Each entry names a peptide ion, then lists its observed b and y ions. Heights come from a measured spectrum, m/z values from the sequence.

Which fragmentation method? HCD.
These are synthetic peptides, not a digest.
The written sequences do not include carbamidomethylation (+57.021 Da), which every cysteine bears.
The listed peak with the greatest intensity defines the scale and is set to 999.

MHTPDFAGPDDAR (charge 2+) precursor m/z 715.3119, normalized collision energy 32
175.12|39 = y1
246.16|373 = y2
269.11|999 = b2
361.18|99 = y3
370.15|411 = b3
530.74|16 = y10^2
573.26|25 = y5
581.26|22 = y11^2
582.23|8 = b5
630.28|94 = y6
649.79|24 = y12^2
701.32|84 = y7
848.39|238 = y8
963.42|52 = y9
1060.47|877 = y10
1161.52|307 = y11
1184.47|13 = b11
1298.58|9 = y12

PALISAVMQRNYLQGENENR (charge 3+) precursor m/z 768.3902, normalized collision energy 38
169.10|999 = b2
175.12|169 = y1
282.18|534 = b3
289.16|205 = y2
395.27|27 = b4
418.20|30 = y3
532.25|121 = y4
661.29|9 = y5
696.83|15 = y11^2
718.31|139 = y6
760.86|31 = y12^2
826.38|55 = y13^2
846.37|101 = y7
875.92|88 = y14^2
911.44|134 = y15^2
954.95|503 = y16^2
959.45|84 = y8
1011.49|271 = y17^2
1068.04|195 = y18^2
1103.56|131 = y19^2
1122.52|65 = y9
1236.56|86 = y10

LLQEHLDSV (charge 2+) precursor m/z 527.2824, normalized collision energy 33
118.09|459 = y1
205.12|696 = y2
227.18|718 = b2
355.23|84 = b3
425.23|79 = b7^2
470.74|36 = y8^2
484.28|33 = b4
570.29|902 = y5
621.34|537 = b5
699.33|379 = y6
734.42|189 = b6
827.39|999 = y7
849.45|432 = b7
936.48|183 = b8
940.47|841 = y8

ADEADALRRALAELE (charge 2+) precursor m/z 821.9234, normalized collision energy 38
148.06|256 = y1
187.07|161 = b2
261.14|218 = y2
316.11|185 = b3
387.15|51 = b4
499.75|45 = b9^2
502.18|28 = b5
535.27|27 = b10^2
535.82|34 = y9^2
571.34|999 = y10^2
574.31|162 = y5
591.81|49 = b11^2
627.33|77 = b12^2
628.85|82 = y11^2
664.37|414 = y12^2
691.85|305 = b13^2
728.89|985 = y13^2
748.40|54 = b14^2
786.40|349 = y14^2
801.45|81 = y7
842.40|42 = b8